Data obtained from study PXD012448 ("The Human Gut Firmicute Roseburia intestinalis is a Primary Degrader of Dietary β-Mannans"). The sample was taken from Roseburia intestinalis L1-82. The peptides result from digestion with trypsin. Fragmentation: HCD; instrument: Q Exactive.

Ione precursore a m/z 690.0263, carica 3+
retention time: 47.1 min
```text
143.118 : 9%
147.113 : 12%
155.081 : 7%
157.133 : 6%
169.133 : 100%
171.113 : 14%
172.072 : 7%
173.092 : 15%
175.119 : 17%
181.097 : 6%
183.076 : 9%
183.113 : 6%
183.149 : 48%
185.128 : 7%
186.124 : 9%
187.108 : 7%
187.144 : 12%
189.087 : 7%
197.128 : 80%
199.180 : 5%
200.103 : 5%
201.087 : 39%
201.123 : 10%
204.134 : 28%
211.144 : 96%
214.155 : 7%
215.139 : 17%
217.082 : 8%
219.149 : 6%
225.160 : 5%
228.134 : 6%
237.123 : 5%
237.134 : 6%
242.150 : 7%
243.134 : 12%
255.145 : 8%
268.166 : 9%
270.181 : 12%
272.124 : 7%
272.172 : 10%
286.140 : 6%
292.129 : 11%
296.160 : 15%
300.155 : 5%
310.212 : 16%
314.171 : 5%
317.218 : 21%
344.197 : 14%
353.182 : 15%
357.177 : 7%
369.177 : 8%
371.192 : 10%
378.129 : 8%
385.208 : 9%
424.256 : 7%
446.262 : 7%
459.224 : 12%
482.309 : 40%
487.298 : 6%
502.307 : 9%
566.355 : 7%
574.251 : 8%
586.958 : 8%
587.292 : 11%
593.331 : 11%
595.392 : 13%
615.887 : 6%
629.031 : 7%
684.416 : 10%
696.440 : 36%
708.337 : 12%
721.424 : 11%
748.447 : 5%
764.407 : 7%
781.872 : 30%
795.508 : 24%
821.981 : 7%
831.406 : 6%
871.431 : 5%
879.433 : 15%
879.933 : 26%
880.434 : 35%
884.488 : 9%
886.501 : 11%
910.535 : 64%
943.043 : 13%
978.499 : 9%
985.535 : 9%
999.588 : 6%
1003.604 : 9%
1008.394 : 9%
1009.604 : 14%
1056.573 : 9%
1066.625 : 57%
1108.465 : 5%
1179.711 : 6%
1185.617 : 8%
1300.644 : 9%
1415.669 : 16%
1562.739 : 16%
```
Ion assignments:
147.113 → y1 +K
204.134 → y2 +G
317.218 → y3 +I
446.262 → y4 +E
593.331 → y5 +F
721.424 → y6 +K
884.488 → y7 +Y
985.535 → y8 +T
1056.573 → y9 +A
1185.617 → y10 +E
1300.644 → y11 +D
1415.669 → y12 +N[Deamidated]
708.337 → y12^2
1562.739 → y13 +F
781.872 → y13^2
831.406 → y14^2 +V
879.933 → y15^2 +P
586.958 → y15^3
211.144 → b2 +LP
310.212 → b3 +V
186.124 → y2-H2O
187.108 → y2-NH3
183.149 → a2
300.155 → internal-EIG
344.197 → internal-PVF
378.129 → internal-FN[Deamidated]D
459.224 → internal-PVFN[Deamidated]
574.251 → internal-PVFN[Deamidated]D
587.292 → y15^3 isotope
880.434 → y15^2 isotope
Call: LPVPVFN[Deamidated]DEATYKFEIGK (99%)
Modified residues: deamidation on N7; Theoretical neutral mass: 2067.0565 Da; Error: +0.3 ppm; Cleavages seen: 16 of 17; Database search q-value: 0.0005; From protein: 1-deoxy-D-xylulose-5-phosphate synthase (dxs_1, C7GFA2); Location: 168-185; Organism: Roseburia intestinalis; Precursor neutral mass: 2067.057 Da; Order not fixed by the main ion series: L1-P2